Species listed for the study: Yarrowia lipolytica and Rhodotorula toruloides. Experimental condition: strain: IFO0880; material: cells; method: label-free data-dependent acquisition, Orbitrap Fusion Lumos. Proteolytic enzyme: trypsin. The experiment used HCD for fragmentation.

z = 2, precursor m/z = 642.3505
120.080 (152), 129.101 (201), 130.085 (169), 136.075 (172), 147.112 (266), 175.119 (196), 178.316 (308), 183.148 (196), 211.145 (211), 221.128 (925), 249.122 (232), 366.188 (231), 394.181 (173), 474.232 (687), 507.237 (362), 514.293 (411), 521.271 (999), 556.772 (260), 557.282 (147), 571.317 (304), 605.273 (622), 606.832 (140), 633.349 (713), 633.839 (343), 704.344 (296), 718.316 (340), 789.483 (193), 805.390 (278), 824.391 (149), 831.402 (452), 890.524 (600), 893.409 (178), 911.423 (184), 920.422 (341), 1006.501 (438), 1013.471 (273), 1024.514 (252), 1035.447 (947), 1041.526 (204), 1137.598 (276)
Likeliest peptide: AANHTEVTSLIK - 99%
Modified residues: none; Molecular formula: C55H94N16O19; Intensity explained: 38%; Cleavages seen: 9 of 11
Assignments: 129.10 (y1-18) | 130.09 (y1-17) | 147.11 (y1) | 366.19 (a4) | 394.18 (b4) | 514.29 (y9^2) | 571.32 (y10^2) | 606.83 (y11^2) | 633.35 (p-18^2) | 633.84 (p-17^2) | 789.48 (y7) | 824.39 (b8) | 890.52 (y8) | 893.41 (b9-18) | 911.42 (b9) | 1006.50 (b10-18) | 1024.51 (b10) | 1137.60 (b11)